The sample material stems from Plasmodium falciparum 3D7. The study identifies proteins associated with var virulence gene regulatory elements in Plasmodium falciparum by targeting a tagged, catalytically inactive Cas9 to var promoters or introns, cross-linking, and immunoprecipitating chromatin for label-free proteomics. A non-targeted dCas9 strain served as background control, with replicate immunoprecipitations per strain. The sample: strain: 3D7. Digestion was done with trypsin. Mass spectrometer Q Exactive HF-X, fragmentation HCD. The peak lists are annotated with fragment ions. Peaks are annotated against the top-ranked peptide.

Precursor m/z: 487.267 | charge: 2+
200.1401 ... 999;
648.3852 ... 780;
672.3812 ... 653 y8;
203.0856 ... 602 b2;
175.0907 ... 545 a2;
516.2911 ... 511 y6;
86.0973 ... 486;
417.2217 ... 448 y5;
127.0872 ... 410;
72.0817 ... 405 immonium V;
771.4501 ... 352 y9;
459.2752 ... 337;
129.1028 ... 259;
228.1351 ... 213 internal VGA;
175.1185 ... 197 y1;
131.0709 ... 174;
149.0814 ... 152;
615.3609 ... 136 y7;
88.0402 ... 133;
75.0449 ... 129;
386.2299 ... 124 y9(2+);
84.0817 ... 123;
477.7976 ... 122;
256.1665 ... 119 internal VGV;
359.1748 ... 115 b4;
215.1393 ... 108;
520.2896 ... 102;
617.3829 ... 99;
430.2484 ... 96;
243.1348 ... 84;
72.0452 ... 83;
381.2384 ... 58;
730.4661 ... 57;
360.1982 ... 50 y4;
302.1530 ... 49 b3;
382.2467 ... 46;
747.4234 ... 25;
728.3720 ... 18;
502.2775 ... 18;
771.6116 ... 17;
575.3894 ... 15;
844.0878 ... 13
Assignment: AMVGVVGAGGR 99%
Mods: none; Molecular formula: C40H72N14O12S; Intensity explained: 48%; Bonds covered: 7 of 10; Protein's organism: Plasmodium falciparum; Neutral mass: 972.519 Da; Order not shown by the fragments: A1-M2, A8-G10